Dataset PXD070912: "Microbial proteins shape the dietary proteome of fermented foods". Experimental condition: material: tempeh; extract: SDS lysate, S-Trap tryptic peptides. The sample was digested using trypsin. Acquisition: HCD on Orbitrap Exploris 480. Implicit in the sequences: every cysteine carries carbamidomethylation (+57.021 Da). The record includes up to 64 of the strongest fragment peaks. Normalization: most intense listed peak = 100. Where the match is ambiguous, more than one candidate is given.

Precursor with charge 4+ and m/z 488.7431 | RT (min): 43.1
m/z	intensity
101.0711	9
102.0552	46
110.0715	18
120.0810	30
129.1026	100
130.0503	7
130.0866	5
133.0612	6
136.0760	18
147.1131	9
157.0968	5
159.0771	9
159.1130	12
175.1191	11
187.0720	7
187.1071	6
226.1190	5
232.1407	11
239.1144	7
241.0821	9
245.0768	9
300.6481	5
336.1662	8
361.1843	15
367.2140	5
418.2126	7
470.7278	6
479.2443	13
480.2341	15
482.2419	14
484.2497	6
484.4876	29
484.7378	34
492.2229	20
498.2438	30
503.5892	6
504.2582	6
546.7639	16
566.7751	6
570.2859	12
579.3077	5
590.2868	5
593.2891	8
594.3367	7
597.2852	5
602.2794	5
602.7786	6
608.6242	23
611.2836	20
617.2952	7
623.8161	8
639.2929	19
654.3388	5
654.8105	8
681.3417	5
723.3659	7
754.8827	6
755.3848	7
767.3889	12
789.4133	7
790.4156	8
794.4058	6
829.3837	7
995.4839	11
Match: KDAEFKTHPMKFMEGR
Confidence: very high
PTMs: none; Cleavages seen: 13 of 15; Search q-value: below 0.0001; Neutral mass: 1950.943 Da; Order not fixed by the main ion series: A3-E4, P9-M10
Marked peaks:
101.0711	9	?
102.0552	46	Imm-E
110.0715	18	Imm-H
120.0810	30	Imm-F
129.1026	100	?
130.0503	7	?
130.0866	5	?
133.0612	6	?
136.0760	18	?
147.1131	9	?
157.0968	5	?
159.0771	9	?
159.1130	12	?
175.1191	11	y1
187.0720	7	?
187.1071	6	?
226.1190	5	b2-H2O
232.1407	11	y2
239.1144	7	?
241.0821	9	?
245.0768	9	?
300.6481	5	?
336.1662	8	internal THP
361.1843	15	y3
367.2140	5	?
418.2126	7	?
470.7278	6	b8-NH3++
479.2443	13	b8++
480.2341	15	?
482.2419	14	?
484.2497	6	?
484.4876	29	precursor-NH3++++
484.7378	34	precursor-NH3++++ iso1
492.2229	20	y4
498.2438	30	y8++
503.5892	6	y12+++
504.2582	6	?
546.7639	16	?
566.7751	6	y9++
570.2859	12	y14+++
579.3077	5	?
590.2868	5	?
593.2891	8	b10++
594.3367	7	?
597.2852	5	?
602.2794	5	?
602.7786	6	?
608.6242	23	y15+++
611.2836	20	?
617.2952	7	y10++
623.8161	8	?
639.2929	19	y5
654.3388	5	?
654.8105	8	?
681.3417	5	y11++
723.3659	7	?
754.8827	6	y12++
755.3848	7	y12++ iso1
767.3889	12	y6
789.4133	7	?
790.4156	8	?
794.4058	6	?
829.3837	7	?
995.4839	11	y8